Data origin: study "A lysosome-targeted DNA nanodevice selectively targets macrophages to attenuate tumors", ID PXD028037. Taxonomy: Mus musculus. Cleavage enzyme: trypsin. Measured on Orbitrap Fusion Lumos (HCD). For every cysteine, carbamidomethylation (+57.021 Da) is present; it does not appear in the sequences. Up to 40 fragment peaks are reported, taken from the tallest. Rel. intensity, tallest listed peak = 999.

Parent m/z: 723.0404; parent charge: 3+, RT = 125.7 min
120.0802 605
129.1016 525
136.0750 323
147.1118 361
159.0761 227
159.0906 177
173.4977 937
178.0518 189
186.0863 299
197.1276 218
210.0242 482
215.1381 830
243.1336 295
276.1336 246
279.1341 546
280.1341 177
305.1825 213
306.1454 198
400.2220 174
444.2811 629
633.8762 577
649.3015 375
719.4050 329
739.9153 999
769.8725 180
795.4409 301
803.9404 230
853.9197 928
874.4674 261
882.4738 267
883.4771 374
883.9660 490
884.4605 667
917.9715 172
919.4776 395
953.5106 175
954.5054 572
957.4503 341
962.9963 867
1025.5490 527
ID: ELSACQPDIRDELPVPSIK
Match probability: 90%
Molecular formula: C93H155N25O32S; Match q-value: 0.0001; Source protein: Zinc finger FYVE domain-containing protein 16 (Zfyve16, Q80U44); Position in protein: 610-628; Protein's organism: Mus musculus; Precursor neutral mass: 2166.099 Da
Peak identities: 147.1118 y(1) | 444.2811 y(4) | 633.8762 y(11)^2+ | 739.9153 y(13)^2+ | 803.9404 y(14)^2+ | 883.9660 y(15)^2+ | 919.4776 y(16)^2+ | 962.9963 y(17)^2+ | 243.1336 b(2) | 129.1016 y(1)-18 | 795.4409 y(14)-17^2+ | 853.9197 b(15)-17^2+ | 215.1381 a(2) | 159.0761 internal-SA | 197.1276 internal-PV | 884.4605 y(15)^2+ isotope